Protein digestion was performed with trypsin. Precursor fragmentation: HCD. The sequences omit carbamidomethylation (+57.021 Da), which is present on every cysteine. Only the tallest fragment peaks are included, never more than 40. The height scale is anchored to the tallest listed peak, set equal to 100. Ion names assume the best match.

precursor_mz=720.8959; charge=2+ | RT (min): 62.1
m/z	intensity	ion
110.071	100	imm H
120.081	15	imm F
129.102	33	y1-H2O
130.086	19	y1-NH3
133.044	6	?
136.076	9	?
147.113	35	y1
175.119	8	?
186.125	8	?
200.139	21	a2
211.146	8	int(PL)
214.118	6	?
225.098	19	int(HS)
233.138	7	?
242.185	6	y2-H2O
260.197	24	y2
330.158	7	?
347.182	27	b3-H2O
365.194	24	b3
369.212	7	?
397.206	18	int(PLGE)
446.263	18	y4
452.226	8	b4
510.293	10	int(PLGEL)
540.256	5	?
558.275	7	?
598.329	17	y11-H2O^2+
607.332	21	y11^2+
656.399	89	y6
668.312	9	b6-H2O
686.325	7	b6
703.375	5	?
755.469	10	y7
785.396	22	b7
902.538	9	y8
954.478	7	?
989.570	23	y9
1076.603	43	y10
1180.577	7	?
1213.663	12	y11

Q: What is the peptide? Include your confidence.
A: NLHSSFVPLGELK - 99%